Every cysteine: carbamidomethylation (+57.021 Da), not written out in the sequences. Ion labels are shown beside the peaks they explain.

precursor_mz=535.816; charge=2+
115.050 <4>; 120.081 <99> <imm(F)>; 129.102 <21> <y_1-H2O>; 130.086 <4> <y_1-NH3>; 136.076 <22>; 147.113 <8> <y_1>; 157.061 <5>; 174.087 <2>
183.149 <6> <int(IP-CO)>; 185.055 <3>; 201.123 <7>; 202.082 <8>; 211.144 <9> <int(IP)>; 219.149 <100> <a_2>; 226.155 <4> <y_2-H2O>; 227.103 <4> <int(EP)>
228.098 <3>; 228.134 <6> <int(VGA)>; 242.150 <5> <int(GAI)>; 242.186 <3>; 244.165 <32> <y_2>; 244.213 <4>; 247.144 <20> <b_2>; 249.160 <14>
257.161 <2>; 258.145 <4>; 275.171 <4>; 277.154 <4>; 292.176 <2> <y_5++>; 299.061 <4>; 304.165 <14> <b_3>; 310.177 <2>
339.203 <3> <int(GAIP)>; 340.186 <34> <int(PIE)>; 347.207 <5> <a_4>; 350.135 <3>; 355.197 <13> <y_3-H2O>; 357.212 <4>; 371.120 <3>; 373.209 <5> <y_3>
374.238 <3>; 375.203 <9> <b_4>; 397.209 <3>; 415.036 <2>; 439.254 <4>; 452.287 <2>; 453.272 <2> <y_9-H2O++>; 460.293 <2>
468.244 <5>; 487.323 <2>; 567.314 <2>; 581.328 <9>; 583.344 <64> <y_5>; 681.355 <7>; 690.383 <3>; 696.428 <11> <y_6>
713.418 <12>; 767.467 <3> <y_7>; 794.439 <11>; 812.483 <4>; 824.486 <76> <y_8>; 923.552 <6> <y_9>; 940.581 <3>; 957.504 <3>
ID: FVGAIPIEPK
Confidence: almost certain, 99%
Modified residues: none | Elemental formula: C52H83N11O13 | Bonds covered: 8 of 9 | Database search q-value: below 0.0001 | Protein's organism: Entamoeba histolytica | Order not shown by the fragments: P6-I7
Probably co-isolated: SNADYLKVPEIVQK (3+, m/z 535.29): b_2 202.082, y_2 275.171, y_3 374.238, y_4 487.323, y_6 713.418, y_7 812.483, y_8 940.581

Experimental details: organism=Entamoeba histolytica HM-1:IMSS. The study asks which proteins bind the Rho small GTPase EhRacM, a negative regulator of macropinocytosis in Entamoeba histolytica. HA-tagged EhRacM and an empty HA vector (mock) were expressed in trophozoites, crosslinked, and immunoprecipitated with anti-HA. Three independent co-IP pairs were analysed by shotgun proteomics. Conditions of this sample: strain: HM-1:IMSS; material: trophozoites; genotype: empty vector (pEhEx-HA mock); treatment: DSP crosslinking; medium: BIS medium; extract: anti-HA co-immunoprecipitation eluate. The proteins underwent trypsin digestion. Mass spectrometer: Orbitrap Fusion Lumos.